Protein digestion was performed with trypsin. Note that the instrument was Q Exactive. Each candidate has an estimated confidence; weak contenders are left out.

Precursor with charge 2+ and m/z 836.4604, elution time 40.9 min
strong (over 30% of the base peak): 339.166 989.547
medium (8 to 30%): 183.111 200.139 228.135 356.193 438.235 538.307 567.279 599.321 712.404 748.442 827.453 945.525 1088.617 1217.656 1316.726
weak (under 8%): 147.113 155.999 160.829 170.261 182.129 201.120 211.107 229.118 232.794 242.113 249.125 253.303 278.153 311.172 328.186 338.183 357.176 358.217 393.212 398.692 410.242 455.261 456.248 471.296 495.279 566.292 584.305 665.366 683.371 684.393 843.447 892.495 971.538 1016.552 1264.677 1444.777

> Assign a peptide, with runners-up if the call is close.
QVQVEVPGSPIFIMK, probability 99%

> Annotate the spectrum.
989.55  y9
339.17  b3-NH3
1217.66  y11
1088.62  y10
356.19  b3
200.14  a2
438.24  b4-NH3
228.14  b2
1316.73  y12
827.45  precursor-H2O++
599.32  int PGSPIF
567.28  b5-NH3
538.31  y4
748.44  y6
338.18  b3-H2O
566.29  b5-H2O
1444.78  y13
456.25  int VQVE
584.31  b5
357.18  int QVE
665.37  b6-H2O
683.37  b6
229.12  int VE
211.11  b2-NH3
971.54  y9-H2O
495.28  y9++
471.30  int PIFI
892.50  y8
328.19  int VEV
278.15  y2
455.26  b4
147.11  y1
242.11  int PGS

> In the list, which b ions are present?
b2, b3, b4, b5 and b6.

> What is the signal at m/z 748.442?
The identity of the m/z 748.442 peak is y6: the last 6 residues (PIFIMK), charge 1+.

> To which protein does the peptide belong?
Uncharacterized protein (C24_LOCUS3495, A0A5S9WLY5), residues 352 to 366.